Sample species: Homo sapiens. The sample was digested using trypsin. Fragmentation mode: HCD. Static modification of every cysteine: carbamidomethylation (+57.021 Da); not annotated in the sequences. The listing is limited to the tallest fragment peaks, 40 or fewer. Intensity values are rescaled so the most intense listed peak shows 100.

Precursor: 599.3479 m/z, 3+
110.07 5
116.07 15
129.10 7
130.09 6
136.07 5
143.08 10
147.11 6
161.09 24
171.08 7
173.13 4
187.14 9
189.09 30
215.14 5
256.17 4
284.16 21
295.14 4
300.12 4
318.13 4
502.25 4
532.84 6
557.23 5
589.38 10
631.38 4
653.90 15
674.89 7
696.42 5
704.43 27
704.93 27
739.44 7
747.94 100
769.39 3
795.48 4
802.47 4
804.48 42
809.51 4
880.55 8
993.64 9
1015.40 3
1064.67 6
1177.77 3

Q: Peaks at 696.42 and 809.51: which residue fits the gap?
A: Here the gap is 113.09, a match for leucine or isoleucine (L/I) with its residue mass of 113.08.

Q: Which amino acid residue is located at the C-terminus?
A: K, lysine.

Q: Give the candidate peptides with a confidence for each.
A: STISTELALALRHAGKK
Match probability: 99%

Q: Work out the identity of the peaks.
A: 110.07: imm(H), 129.10: y1-H2O+, 130.09: y1-NH3+, 147.11: y1+, 161.09: a2+, 171.08: b2-H2O+, 187.14: internal TI-CO, 189.09: b2+, 215.14: internal TI, 256.17: internal ALA, 284.16: b3-H2O+, 300.12: internal STE-H2O, 318.13: internal STE, 532.84: y10++, 589.38: y11++, 653.90: y12++, 696.42: y6+, 704.43: y13++, 704.93: y13++ isotope, 747.94: y14++, 795.48: y15-H2O++, 804.48: y15++, 809.51: y7+, 880.55: y8+, 993.64: y9+, 1064.67: y10+, 1177.77: y11+